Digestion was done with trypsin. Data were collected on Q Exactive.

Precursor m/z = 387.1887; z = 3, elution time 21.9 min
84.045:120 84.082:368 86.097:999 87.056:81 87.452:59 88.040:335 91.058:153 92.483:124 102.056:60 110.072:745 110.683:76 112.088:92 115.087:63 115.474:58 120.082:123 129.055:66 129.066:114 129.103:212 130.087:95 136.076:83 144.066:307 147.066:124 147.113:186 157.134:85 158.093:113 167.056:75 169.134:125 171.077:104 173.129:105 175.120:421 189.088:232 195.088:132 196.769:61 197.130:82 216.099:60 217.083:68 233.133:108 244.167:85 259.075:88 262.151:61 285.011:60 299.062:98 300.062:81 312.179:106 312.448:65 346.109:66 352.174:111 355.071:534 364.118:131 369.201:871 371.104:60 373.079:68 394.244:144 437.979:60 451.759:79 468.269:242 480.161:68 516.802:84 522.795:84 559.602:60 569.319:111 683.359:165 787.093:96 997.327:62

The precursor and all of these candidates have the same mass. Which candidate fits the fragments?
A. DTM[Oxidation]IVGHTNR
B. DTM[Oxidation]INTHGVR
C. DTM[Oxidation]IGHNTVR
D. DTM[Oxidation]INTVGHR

Best fit: D
Matched b and y ions by option: 4 for A, 6 for B, 4 for C and 8 for D.

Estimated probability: 99%
Marked peaks:
86.097 → L/I immonium
87.056 → N immonium
88.040 → a1
110.072 → H immonium
112.088 → R-NH3 immonium
158.093 → y1-NH3
175.120 → y1
189.088 → a2
195.088 → int(GH)
216.099 → int(NT)
217.083 → b2
312.179 → y2
346.109 → b3-H2O
352.174 → y3-NH3
364.118 → b3
369.201 → y3
468.269 → y4
569.319 → y5
683.359 → y6